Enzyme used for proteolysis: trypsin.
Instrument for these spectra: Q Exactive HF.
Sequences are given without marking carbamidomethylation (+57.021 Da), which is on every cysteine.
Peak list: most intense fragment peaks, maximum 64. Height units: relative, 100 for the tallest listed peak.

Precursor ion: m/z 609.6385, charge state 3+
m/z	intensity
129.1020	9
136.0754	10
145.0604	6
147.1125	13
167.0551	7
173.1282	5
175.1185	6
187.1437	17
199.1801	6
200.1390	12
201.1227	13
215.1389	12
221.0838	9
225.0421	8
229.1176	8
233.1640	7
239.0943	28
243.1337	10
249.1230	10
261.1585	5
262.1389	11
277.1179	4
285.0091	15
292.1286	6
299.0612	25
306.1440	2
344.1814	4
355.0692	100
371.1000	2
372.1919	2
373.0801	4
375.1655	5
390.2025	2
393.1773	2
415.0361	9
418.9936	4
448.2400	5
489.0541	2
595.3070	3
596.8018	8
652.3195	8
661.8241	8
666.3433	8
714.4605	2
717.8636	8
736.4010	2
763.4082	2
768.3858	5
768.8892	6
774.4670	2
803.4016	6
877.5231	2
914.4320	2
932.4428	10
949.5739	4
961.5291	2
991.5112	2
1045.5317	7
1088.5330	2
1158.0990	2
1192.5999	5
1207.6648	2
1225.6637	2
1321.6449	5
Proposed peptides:
1. SGFTLEFLEHAFSVDK [99%]
Calculated monoisotopic mass: 1825.8887 Da
Matched intensity: 29%
Residues the ladder does not order: S1-G2, S13-V14
Annotation: 147.1125 y1, 262.1389 y2, 932.4428 y8, 129.1020 y1-H2O, 652.3195 y11-H2O^2, 717.8636 y12^2, 596.8018 y10^2, 666.3433 y6, 1045.5317 y9, 803.4016 y7, 292.1286 b3, 768.8892 y13^2 iso1, 145.0604 b2, 768.3858 y13^2, 1192.5999 y10, 1321.6449 y11, 448.2400 y4, 375.1655 b4-H2O, 344.1814 y3-NH3, 595.3070 y5, 390.2025 internal-LEF, 914.4320 y8-H2O, 306.1440 internal-GFT, 393.1773 b4, 372.1919 internal-LEF-H2O